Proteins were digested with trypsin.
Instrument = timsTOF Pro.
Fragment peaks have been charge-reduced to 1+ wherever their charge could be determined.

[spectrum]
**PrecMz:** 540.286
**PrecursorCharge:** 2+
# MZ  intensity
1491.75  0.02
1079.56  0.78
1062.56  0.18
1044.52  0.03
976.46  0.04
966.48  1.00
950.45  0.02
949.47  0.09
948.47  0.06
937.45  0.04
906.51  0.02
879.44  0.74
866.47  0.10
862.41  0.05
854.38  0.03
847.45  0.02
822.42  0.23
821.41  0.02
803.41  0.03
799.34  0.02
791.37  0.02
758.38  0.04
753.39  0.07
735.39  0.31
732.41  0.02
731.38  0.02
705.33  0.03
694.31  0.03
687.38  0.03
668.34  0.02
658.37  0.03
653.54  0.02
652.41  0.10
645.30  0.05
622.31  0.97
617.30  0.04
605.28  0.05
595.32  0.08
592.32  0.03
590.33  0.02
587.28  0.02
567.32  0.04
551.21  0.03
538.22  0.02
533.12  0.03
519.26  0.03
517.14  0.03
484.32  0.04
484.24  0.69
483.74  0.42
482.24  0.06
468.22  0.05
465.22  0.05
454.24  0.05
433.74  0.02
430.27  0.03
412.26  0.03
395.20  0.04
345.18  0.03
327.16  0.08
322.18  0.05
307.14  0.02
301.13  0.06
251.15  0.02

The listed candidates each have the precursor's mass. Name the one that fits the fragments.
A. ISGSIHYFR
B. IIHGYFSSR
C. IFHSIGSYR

ISGSIHYFR, choice A. Ion matches (b and y): 10 for A, 3 for B and 4 for C.

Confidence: very high
Annotated peaks:
251.15 → internal IH
301.13 → internal HY
322.18 → y2
327.16 → b4-H2O
345.18 → b4
395.20 → internal GSIH
468.22 → y3-NH3
483.74 → y8^2+
567.32 → a6
595.32 → b6
605.28 → y4-NH3
622.31 → y4
735.39 → y5
758.38 → b7
822.42 → y6
862.41 → y7-NH3
879.44 → y7
948.47 → y8-H2O
966.48 → y8
1079.56 → p